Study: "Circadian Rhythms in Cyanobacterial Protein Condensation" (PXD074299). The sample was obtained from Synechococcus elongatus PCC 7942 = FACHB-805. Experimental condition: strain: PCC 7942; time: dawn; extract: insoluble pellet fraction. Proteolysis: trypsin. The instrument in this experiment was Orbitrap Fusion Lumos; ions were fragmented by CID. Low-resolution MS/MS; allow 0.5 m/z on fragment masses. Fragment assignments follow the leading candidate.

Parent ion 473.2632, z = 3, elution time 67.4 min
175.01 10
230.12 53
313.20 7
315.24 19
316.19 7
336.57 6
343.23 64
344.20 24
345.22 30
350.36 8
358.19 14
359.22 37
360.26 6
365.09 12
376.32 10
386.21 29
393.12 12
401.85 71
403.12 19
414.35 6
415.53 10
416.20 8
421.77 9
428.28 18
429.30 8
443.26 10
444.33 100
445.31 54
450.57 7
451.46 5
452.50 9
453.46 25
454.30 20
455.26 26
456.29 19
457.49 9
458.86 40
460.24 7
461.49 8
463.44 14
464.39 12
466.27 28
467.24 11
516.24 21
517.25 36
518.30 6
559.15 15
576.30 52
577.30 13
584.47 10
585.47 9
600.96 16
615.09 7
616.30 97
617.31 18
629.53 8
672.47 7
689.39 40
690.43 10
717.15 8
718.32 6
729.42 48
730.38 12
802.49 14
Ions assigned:
y1: 175.01
y5: 616.30
y6: 729.42
y6^2: 365.09
y9^2: 516.24
b6: 689.39
b6^2: 345.22
b7: 802.49
b7^2: 401.85
y5 M+1: 617.31
b6 M+1: 690.43
y6 M+1: 730.38
Best hit: [Acetyl]-MTLAETLSVRVR (prob. 0.30); anything else (prob. 0.70)